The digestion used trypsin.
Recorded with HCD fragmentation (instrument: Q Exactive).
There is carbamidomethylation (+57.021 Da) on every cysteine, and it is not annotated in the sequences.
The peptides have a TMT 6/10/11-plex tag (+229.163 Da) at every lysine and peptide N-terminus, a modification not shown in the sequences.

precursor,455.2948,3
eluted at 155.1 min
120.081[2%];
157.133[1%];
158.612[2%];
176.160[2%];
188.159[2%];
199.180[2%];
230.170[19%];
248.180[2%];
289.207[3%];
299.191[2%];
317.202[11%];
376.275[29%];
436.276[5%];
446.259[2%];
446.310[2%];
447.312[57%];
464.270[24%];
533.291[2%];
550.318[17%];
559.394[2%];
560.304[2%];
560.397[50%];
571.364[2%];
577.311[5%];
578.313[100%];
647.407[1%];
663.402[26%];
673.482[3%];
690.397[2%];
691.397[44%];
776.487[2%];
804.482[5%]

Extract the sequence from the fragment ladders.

Converting the precursor at m/z 455.2948 (3+) to neutral mass gives 1362.863 Da.

Series: y; read from: C-terminus; start: water plus a proton (19.018):
y1 376.275: +357.257 = K(+229.16)
y2 447.312: +71.037 = A
y3 560.397: +113.085 = L/I
y4 673.482: +113.085 = L/I
What is left from the last y ion to MH+: 690.39 = an unresolved gap

b series (read from the N-terminus; start 1.007, a proton):
b1 317.202: +316.195 = S with the terminal +229.16
b2 464.270: +147.068 = F
b3 578.313: +114.043 = N
b4 691.397: +113.084 = L/I
b5 804.482: +113.085 = L/I
Delta mass, final b ion to full peptide (MH+ minus water): 541.38 = an unresolved gap

The spectrum matches SFNLIIAK, whose calculated mass is 1362.864 Da. The mass differences alone cannot distinguish L from I.

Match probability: 99%
Peak assignments:
120.081: Imm-F
230.170: cleaved tag
289.207: a_1
317.202: b_1
376.275: y_1
436.276: a_2
446.259: b_2-H2O
447.312: y_2
464.270: b_2
550.318: a_3
560.304: b_3-H2O
560.397: y_3
578.313: b_3
663.402: a_4
673.482: y_4
691.397: b_4
776.487: a_5
804.482: b_5